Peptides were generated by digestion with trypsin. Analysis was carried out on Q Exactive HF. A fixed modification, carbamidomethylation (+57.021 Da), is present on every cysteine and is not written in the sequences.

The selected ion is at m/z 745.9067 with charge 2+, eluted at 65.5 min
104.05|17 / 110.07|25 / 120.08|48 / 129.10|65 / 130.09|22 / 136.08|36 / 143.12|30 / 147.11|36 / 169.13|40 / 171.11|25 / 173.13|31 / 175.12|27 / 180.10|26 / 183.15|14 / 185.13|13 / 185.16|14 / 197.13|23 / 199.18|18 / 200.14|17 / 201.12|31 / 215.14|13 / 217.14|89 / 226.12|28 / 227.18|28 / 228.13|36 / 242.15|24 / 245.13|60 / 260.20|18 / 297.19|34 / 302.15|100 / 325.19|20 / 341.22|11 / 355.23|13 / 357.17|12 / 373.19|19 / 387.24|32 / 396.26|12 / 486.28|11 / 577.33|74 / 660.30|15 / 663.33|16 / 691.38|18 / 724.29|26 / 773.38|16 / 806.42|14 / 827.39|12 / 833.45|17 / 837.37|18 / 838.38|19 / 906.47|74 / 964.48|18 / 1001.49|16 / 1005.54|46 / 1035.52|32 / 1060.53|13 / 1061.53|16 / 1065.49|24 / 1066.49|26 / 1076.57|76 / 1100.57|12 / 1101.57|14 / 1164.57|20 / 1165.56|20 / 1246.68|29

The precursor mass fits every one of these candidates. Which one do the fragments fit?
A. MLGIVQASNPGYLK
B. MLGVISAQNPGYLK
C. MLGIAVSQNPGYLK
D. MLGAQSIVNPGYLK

It's C: MLGIAVSQNPGYLK. The b and y ions that match come to 8 for A, 7 for B, 11 for C and 8 for D.

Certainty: 0.99
Identified fragments: 302.15 (b3); 217.14 (a2); 1076.57 (y10); 906.47 (y8); 577.33 (y5); 129.10 (y1-H2O); 245.13 (b2); 1005.54 (y9); 147.11 (y1); 136.08 (immonium Y); 1246.68 (y12); 242.15 (internal-GIA); 130.09 (y1-NH3); 691.38 (y6); 260.20 (y2); 104.05 (immonium M); 355.23 (internal-LGIA); 486.28 (b5); 341.22 (internal-GIAV)